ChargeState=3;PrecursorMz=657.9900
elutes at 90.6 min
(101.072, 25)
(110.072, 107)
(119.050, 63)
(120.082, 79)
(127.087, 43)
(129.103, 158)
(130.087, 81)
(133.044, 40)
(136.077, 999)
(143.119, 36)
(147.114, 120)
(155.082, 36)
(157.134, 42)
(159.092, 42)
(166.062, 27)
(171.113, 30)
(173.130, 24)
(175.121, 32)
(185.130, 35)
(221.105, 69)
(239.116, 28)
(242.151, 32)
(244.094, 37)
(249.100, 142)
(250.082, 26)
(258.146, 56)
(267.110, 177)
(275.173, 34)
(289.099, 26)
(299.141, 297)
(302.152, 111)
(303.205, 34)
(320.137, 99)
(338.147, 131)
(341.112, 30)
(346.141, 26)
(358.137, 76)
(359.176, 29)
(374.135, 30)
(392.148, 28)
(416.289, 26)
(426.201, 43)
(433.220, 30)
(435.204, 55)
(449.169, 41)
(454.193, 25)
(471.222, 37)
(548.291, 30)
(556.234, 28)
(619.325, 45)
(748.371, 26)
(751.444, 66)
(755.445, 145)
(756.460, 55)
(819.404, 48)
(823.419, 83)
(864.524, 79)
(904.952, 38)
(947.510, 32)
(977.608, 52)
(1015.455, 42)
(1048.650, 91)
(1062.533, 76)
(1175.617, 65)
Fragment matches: 147.114 y1 | 275.173 y2 | 435.204 y3 | 548.291 y4 | 619.325 y5 | 748.371 y6 | 819.404 y7 | 947.510 y8 | 1062.533 y9 | 1175.617 y10 | 823.419 y15++ | 904.952 y16++ | 129.103 y1-H2O | 130.087 y1-NH3 | 258.146 y2-NH3 | 299.141 a2 | 157.134 int. AL-CO | 185.130 int. AL | 244.094 int. NE | 289.099 int. C[+57.0215]Q | 358.137 int. GGNE | 101.072 imm. Q | 133.044 imm. C(cam) | 136.077 imm. Y
Candidate sequences:
#1 YYGGNEIIDKAEALC[+57.0215]QK 99%
Modifications: carbamidomethylation on C15
Elemental formula: C86H134N22O29S
Theoretical neutral mass: 1970.9408 Da
Precursor error: +3.7 ppm
Share of listed intensity explained: 53%
Bonds covered: 12 of 16
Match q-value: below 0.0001
Order not shown by the fragments: G3-I7
Looks chimeric with: EHALLAYTLGVK/2 at m/z 657.88, with 267.110 b2 | 303.205 y3 | 338.147 b3 | 416.289 y4 | 751.444 y7 | 864.524 y8 | 977.608 y9 | 1048.650 y10

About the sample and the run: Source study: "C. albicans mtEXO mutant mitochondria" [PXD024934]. The sample was prepared from Candida albicans. Recorded for this sample: material: isolated mitochondria; extract: FASP trypsin digest. The digestion used trypsin. Recorded with HCD fragmentation (instrument: LTQ Orbitrap Elite).